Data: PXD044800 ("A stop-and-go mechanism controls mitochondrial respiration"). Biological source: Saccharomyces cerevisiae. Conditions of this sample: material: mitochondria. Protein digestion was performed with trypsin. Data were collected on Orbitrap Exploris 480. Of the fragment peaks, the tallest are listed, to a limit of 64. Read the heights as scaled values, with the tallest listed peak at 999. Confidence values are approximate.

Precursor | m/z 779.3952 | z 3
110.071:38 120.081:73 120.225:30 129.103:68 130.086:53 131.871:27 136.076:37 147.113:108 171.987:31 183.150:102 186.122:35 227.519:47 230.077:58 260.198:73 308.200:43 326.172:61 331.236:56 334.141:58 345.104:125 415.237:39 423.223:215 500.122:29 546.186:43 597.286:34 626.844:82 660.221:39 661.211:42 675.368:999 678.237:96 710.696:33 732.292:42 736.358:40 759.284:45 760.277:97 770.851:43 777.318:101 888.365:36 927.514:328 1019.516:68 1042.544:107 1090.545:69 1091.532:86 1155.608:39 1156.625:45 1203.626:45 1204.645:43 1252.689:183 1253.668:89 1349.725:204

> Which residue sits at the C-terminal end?
It is lysine (K).

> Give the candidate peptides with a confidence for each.
DNDFADVPIPPIDPQELEALK
Assignment confidence: almost certain, 99%

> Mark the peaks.
y12^2 675.368, y8 927.514, int(PPID) 423.223, y12 1349.725, y11 1252.689, b3 345.104, y1 147.113, y9 1042.544, b7-NH3 760.277, b6 678.237, y11^2 626.844, y2 260.198, imm(F) 120.081, y1-H2O 129.103, int(PID) 326.172, int(DFA) 334.141, b2 230.077, y3 331.236, y1-NH3 130.086, b7-H2O 759.284, b5-NH3 546.186, b6-NH3 661.211, b6-H2O 660.221, int(PQELE) 597.286

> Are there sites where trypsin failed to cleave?
No missed sites.

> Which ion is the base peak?
The ion y12^2 gives the peak at m/z 675.368; it corresponds to the last 12 residues (PPIDPQELEALK), charge 2+.

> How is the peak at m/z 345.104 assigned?
The peak at m/z 345.104 comes from b3, that is, the first 3 residues (DND), charge 1+.

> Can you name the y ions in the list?
y1, y2, y3, y8, y9, y11 and y12.